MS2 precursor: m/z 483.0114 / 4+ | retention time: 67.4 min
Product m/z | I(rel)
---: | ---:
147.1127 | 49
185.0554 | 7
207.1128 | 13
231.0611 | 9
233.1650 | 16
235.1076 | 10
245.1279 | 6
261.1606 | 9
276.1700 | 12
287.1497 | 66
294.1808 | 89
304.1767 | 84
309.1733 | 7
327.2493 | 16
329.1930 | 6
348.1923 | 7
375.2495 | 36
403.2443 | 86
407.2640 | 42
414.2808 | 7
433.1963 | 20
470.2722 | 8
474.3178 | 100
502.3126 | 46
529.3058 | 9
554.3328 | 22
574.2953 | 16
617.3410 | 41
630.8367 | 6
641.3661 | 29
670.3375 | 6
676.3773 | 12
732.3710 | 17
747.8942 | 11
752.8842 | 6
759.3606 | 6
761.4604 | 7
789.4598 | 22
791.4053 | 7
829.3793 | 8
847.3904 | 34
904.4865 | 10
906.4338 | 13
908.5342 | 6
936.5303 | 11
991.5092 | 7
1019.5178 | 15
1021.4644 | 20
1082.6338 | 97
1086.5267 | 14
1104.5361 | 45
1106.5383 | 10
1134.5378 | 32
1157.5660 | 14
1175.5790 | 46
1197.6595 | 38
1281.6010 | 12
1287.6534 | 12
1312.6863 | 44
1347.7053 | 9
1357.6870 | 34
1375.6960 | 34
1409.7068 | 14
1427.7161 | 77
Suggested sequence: FRVVDDDTRAISFLFK (high)
Modified residues: none | Calculated mass: 1928.0156 Da | Matched intensity: 81% | Backbone bonds with an ion: 13 of 15 | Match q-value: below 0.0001 | Order taken from the database: F1-R2, T8-R9
Fragment annotation: 147.1127 [y1], 207.1128 [int(SF-28)], 231.0611 [int(DD)], 233.1650 [int(FL-28)], 235.1076 [int(SF)], 261.1606 [int(FL)], 276.1700 [y2-18], 287.1497 [b2-17], 294.1808 [y2], 304.1767 [b2], 309.1733 [b5^2+], 329.1930 [int(TRA)], 348.1923 [int(ISF)], 375.2495 [a3], 403.2443 [b3], 407.2640 [y3], 470.2722 [int(RVVD)], 474.3178 [a4], 502.3126 [b4], 554.3328 [y4], 617.3410 [b5], 641.3661 [y5], 732.3710 [b6], 752.8842 [b13-18^2+], 829.3793 [b7-18], 847.3904 [b7], 1082.6338 [y9], 1086.5267 [b9-18], 1104.5361 [b9], 1157.5660 [b10-18], 1175.5790 [b10], 1197.6595 [y10], 1312.6863 [y11], 1347.7053 [a12], 1357.6870 [b12-18], 1375.6960 [b12], 1409.7068 [y12-18], 1427.7161 [y12]

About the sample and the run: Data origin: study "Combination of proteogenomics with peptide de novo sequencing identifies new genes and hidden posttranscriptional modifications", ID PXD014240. Sample: Sordaria macrospora. Peptides were generated by digestion with trypsin.